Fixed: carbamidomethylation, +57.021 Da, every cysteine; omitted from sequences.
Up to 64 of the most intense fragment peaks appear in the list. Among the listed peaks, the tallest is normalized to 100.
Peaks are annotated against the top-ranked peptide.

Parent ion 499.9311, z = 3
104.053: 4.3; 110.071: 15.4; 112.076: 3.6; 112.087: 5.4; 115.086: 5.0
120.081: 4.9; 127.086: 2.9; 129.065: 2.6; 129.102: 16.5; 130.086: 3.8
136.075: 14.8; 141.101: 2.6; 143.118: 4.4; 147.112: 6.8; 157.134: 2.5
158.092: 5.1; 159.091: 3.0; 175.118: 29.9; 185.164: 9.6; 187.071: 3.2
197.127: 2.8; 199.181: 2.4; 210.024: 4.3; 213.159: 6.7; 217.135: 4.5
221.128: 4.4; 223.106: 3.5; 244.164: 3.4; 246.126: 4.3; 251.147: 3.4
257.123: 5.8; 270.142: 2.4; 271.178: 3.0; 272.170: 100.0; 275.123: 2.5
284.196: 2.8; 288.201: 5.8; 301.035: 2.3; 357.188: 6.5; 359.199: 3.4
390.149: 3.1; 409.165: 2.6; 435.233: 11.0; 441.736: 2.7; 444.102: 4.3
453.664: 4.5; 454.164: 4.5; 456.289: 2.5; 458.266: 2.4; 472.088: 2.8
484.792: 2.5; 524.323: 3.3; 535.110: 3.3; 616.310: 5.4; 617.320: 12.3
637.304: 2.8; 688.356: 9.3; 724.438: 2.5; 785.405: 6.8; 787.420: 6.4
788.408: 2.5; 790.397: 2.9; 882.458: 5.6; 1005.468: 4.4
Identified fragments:
110.071 immonium H
112.087 immonium R-NH3
158.092 y1-NH3
175.118 y1
199.181 a2
251.147 b4++
271.178 y2-NH3
288.201 y2
357.188 b6++
390.149 internal-HHD
441.736 y8++
616.310 b5
617.320 y5
688.356 y6
785.405 y7
882.458 y8
Best candidate: ILHHDPPAAEEIR, confident
Formula: C66H104N20O20
Matched intensity: 28%
Backbone bonds with an ion: 7 of 12
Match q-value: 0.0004
Protein: Exopolyphosphatase (gppA, A0A0K2GAY6)
Protein's organism: Nitrospira moscoviensis
Observed mass: 1496.771 Da
Order not fixed by the main ion series: I1-H4, A9-E11

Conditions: The sample was obtained from Nitrospira moscoviensis. Recorded for this sample: run type: fraction series; strain: M-1; genome: NZ_CP011801.1; material: cells; medium: NOB mineral salts medium with nitrite; setting: membrane bioreactor, steady state; extract: soluble protein fraction, high pH reversed-phase fractionated; fraction: high pH fraction 3. Protease: trypsin. Which instrument? Q Exactive.